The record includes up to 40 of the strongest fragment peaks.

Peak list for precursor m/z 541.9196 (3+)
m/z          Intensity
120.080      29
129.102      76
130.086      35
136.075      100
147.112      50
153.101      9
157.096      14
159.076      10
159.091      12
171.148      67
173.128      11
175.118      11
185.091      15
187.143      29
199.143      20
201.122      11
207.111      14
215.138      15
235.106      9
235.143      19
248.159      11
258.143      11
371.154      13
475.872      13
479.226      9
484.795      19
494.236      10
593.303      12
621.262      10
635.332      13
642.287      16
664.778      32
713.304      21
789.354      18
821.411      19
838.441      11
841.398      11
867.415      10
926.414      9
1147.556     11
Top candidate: VVPSADEHFYC(cam)ATK, 99%
PTMs: carbamidomethylation on C11 | Molecular formula: C72H106N18O23S | Calculated mass: 1622.7399 Da | Precursor mass error: -1.8 ppm | Intensity explained: 68% | Bonds covered: 9 of 13 | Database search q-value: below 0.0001 | Protein match: Dehydrogenase/reductase SDR family member 11 (DHRS11, A0A671YFM2) | Protein positions: 152-165 | Organism: Sparus aurata | Order not shown by the fragments: A5-E7, C11-A12
Annotation:
immonium Y	136.075
y1-H2O	129.102
a2	171.148
y1	147.112
y1-NH3	130.086
y11²⁺	664.778
immonium F	120.080
y12²⁺	713.304
b2	199.143
y6	789.354
y5	642.287
int(PS)	185.091
int(PS-CO)	157.096
y12³⁺	475.872
int(PSAD)	371.154
y2	248.159
y10²⁺	621.262
int(SA)	159.076
y7	926.414
y4	479.226

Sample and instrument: Material from Sparus aurata was analysed. Recorded for this sample: material: skin mucus; treatment: hypoxia. The proteins were cleaved with trypsin. The instrument in this experiment was Q Exactive.